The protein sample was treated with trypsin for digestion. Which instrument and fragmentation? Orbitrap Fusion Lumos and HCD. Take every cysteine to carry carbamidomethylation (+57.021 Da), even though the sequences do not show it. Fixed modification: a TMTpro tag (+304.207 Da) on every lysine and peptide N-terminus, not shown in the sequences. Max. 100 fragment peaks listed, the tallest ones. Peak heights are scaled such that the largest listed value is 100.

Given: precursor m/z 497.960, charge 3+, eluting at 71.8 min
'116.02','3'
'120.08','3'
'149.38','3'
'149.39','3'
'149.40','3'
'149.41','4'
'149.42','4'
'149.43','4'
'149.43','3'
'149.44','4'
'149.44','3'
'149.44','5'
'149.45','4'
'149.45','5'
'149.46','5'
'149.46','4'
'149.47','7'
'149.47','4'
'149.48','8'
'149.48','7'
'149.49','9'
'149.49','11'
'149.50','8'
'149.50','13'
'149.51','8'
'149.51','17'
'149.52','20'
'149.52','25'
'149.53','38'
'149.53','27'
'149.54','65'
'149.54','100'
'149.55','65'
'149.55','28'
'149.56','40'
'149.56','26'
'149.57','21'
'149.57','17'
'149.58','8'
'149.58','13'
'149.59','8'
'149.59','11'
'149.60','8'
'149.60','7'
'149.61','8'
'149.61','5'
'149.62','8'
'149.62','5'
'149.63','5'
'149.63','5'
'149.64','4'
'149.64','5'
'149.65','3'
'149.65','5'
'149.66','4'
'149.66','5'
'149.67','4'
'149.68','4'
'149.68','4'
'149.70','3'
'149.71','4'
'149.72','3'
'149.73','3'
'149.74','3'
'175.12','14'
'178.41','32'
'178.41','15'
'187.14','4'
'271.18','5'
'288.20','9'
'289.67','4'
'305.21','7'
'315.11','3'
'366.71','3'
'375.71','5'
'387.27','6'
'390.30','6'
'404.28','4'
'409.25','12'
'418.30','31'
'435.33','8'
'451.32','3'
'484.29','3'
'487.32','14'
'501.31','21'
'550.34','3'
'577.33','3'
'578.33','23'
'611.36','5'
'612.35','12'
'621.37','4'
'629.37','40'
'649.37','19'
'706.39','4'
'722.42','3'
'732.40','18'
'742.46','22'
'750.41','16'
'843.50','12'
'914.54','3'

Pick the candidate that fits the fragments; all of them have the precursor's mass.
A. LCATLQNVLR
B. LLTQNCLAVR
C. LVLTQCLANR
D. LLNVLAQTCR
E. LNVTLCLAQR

(A)
Per candidate, the matched b and y ions number 12 for A, 2 for B, 2 for C, 2 for D and 2 for E.

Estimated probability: 0.99
Peak annotations:
  175.12 y1
  271.18 y2-NH3
  288.20 y2
  305.21 tag ion
  387.27 y3
  390.30 a1
  418.30 b1
  484.29 y4-NH3
  501.31 y4
  550.34 a2
  578.33 b2
  612.35 y5-NH3
  621.37 a3
  629.37 y5
  649.37 b3
  722.42 a4
  732.40 b4-H2O
  742.46 y6
  750.41 b4
  843.50 y7
  914.54 y8